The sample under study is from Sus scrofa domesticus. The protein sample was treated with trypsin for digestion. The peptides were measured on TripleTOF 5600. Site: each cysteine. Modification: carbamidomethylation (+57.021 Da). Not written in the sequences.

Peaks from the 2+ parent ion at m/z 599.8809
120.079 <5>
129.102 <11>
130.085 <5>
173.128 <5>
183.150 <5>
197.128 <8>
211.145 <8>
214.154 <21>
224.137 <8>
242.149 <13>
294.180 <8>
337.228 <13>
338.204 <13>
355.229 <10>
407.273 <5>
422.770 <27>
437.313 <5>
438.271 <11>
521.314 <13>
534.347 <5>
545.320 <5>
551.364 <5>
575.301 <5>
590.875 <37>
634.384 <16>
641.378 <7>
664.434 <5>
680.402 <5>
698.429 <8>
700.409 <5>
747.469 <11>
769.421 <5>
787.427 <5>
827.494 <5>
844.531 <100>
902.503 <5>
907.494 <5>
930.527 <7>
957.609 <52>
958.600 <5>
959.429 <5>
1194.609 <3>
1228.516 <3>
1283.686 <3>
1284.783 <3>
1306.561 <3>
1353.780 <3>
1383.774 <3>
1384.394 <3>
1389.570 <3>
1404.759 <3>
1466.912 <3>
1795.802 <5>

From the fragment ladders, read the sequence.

A precursor at m/z 599.8809 with charge 2+ means a neutral mass of 1197.747 Da.

y ladder, starting at 19.018 for water plus a proton, read from the C-terminus:
y2 294.180: +275.162 = a mass that would fit F + K
y3 407.273: +113.093 = L/I
y4 521.314: +114.041 = N
y5 634.384: +113.070 = L/I
y6 747.469: +113.085 = L/I
y7 844.531: +97.062 = P
y8 957.609: +113.078 = L/I
Step from the last y ion to MH+: 241.15 = a mass that would fit L/I + Q

b ions: N-terminus first, starting mass one proton (1.007):
b2 242.149: +241.142 = a mass that would fit L/I + Q
b3 355.229: +113.080 = L/I

So far the sequence reads [gap 241.142]LPLLNL[gap 275.162], with masses in place of the unread parts. Each L may be isoleucine.

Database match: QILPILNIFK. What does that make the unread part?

QI weighs 241.143, for the gap of 241.142.
FK weighs 275.163, for the gap of 275.162.
Total: 1197.749 Da calculated, 1197.747 Da from the precursor.

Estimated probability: 0.99
Fragment assignments:
- 120.079: imm(F)
- 129.102: y1-H2O
- 130.085: y1-NH3
- 183.150: internal-LP-CO
- 211.145: internal-LP
- 214.154: a2
- 224.137: b2-H2O
- 242.149: b2
- 294.180: y2
- 337.228: b3-H2O
- 338.204: b3-NH3
- 355.229: b3
- 407.273: y3
- 422.770: y7++
- 437.313: internal-ILPI
- 438.271: internal-PILN
- 521.314: y4
- 590.875: precursor-H2O++
- 634.384: y5
- 747.469: y6
- 827.494: y7-NH3
- 844.531: y7
- 957.609: y8